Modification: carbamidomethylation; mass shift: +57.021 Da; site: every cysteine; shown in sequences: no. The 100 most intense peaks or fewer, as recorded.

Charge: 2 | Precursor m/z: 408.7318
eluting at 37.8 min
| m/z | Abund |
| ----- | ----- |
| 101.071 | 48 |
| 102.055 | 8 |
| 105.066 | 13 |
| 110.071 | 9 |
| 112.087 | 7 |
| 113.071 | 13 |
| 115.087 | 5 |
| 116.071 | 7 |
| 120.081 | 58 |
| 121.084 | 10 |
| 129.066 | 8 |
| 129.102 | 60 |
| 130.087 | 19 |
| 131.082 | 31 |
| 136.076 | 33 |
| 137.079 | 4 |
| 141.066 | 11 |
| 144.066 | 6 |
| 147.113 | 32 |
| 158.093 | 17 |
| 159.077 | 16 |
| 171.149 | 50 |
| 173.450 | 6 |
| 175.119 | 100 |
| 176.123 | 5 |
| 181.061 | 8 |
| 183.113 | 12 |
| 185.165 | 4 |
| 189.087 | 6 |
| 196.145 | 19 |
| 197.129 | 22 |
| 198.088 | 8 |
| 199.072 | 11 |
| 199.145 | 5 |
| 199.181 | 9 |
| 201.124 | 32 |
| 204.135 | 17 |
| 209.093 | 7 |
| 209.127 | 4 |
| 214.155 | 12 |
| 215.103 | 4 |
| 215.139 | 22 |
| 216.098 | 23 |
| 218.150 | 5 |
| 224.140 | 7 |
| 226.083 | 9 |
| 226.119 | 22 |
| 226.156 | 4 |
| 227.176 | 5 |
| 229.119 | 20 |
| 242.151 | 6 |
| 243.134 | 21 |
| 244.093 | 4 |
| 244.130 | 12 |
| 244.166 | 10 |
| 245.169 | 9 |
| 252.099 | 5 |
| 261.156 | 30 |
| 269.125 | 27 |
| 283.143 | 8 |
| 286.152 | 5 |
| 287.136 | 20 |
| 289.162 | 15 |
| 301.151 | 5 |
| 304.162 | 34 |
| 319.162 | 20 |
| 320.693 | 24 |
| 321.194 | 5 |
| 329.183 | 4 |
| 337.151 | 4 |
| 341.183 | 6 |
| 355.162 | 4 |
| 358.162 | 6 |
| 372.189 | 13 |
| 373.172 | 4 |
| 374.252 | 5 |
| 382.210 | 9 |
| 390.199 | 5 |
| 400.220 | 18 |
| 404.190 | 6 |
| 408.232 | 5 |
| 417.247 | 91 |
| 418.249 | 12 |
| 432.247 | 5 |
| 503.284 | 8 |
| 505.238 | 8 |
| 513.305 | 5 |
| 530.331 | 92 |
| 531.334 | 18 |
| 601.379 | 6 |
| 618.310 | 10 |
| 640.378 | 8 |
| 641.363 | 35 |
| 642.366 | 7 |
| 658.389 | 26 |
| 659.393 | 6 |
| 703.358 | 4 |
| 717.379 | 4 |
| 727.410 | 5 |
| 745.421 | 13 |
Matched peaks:
175.119,y(1)
304.162,y(2)
417.247,y(3)
530.331,y(4)
658.389,y(5)
745.421,y(6)
159.077,b(2)
287.136,b(3)
400.220,b(4)
513.305,b(5)
158.093,y(1)-NH3
286.152,y(2)-H2O
640.378,y(5)-H2O
641.363,y(5)-NH3
320.693,y(5)-H2O^2
727.410,y(6)-H2O
141.066,b(2)-H2O
269.125,b(3)-H2O
382.210,b(4)-H2O
131.082,a(2)
329.183,int SQI
101.071,imm. Q
102.055,imm. E
112.087,imm. R-NH3
176.123,y(1)+i
321.194,y(5)-H2O^2+i
418.249,y(3)+i
531.334,y(4)+i
642.366,y(5)-NH3+i
659.393,y(5)+i
Peptide matches:
- ASQILER 0.99
Modified residues: none | Chemical formula: C34H61N11O12 | Explained intensity: 45% | Bond coverage: 6 of 6 | Protein match: Lon protease (lon, Q8RHK0) | Protein positions: 309-315 | Organism: Fusobacterium nucleatum | Precursor neutral mass: 815.449 Da
Likely interfering peptide: VVDLENK/2 at m/z 408.73, with y(1) 147.113, b(2) 199.145, y(2) 261.156, y(3) 390.199, y(4) 503.284, y(5) 618.310, y(6) 717.379

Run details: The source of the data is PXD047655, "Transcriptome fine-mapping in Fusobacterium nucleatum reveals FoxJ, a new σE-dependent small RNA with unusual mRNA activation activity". Sample origin: Fusobacterium nucleatum subsp. nucleatum ATCC 23726. Conditions of this sample: strain: ATCC 23726; material: cells; genome: NZ_CP028109.1. Enzyme used for proteolysis: trypsin. Acquired on Orbitrap Fusion with HCD.